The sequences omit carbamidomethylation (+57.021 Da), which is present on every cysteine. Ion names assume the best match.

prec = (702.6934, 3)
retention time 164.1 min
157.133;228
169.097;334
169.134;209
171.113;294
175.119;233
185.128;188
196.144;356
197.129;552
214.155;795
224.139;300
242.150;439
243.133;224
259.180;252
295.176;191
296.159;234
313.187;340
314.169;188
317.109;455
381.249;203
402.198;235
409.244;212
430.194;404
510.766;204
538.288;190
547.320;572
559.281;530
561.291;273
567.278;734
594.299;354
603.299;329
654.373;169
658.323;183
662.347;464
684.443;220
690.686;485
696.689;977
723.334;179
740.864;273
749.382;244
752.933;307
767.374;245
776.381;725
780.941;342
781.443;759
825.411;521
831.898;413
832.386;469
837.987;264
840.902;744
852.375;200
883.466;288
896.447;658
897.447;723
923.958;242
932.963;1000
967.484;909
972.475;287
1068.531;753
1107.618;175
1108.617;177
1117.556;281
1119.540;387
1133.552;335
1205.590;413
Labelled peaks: 175.12 [y1], 547.32 [y5], 662.35 [y6], 825.41 [y7], 896.45 [y8], 967.48 [y9], 1068.53 [y10], 1205.59 [y11], 603.30 [y11(2+)], 740.86 [y13(2+)], 776.38 [y14(2+)], 840.90 [y15(2+)], 897.45 [y16(2+)], 932.96 [y17(2+)], 242.15 [b2], 313.19 [b3], 594.30 [y11-H2O(2+)], 658.32 [y12-H2O(2+)], 767.37 [y14-H2O(2+)], 831.90 [y15-H2O(2+)], 832.39 [y15-NH3(2+)], 923.96 [y17-H2O(2+)], 224.14 [b2-H2O], 295.18 [b3-H2O], 296.16 [b3-NH3], 409.24 [b4-NH3], 538.29 [b5-NH3], 883.47 [b8-H2O], 510.77 [b9-H2O(2+)], 561.29 [b10-H2O(2+)], 214.16 [a2], 696.69 [p-H2O(3+)], 157.13 [int. LA-CO], 185.13 [int. LA], 243.13 [int. LE], 314.17 [int. ALE]
Proposed sequence: QLALEAFQHTAAYDTAISR
Estimated confidence: confident
Mods: none
Calculated monoisotopic mass: 2105.0542 Da
Error: +2.0 ppm
Share of listed intensity explained: 62%
Measured neutral mass: 2105.058 Da
Stretches of unproven order: Q1-L2, F7-Q8, T15-S18

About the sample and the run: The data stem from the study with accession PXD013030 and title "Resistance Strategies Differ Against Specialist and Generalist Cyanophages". Experimental condition: organism: Synechococcus; treatment: cyanophage infection. The enzyme used for digestion was trypsin. The instrument in this experiment was Q Exactive; ions were fragmented by HCD.